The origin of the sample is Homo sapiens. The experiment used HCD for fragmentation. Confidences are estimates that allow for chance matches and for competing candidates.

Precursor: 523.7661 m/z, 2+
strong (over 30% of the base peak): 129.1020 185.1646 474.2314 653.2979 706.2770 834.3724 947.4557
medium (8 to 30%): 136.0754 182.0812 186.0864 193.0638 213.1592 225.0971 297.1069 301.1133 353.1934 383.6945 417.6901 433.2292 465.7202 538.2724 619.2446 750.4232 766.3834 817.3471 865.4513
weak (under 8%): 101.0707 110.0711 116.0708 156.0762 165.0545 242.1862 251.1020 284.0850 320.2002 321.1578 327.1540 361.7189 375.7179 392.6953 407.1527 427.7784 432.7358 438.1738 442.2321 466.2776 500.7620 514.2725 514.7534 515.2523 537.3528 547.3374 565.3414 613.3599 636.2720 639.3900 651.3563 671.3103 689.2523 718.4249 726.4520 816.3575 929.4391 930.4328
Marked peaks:
- y1, 182.0812
- y2, 297.1069
- y5, 619.2446
- y6, 706.2770
- y7, 834.3724
- y7(2+), 417.6901
- y8, 947.4557
- y8(2+), 474.2314
- b2, 213.1592
- b5, 565.3414
- b7, 750.4232
- b7(2+), 375.7179
- b8, 865.4513
- b8(2+), 433.2292
- y3-18, 407.1527
- y6-17, 689.2523
- y7-18, 816.3575
- y7-17, 817.3471
- y8-18, 929.4391
- y8-17, 930.4328
- y8-17(2+), 465.7202
- b5-18, 547.3374
- a2, 185.1646
- a5, 537.3528
- prec-17(2+), 515.2523
- GQ internal, 186.0864
- SH internal, 225.0971
- LK internal, 242.1862
- GQD internal, 301.1133
- KSH internal, 353.1934
- HGQD internal, 438.1738
- LKSH internal, 466.2776
- imm Q, 101.0707
- imm H, 110.0711
- imm Y, 136.0754
Best match: VLKSHGQDY, 99%
Mods: none
Calculated monoisotopic mass: 1045.5193 Da
Precursor error: -1.5 ppm
Share of listed intensity explained: 70%
Bond coverage: 7 of 8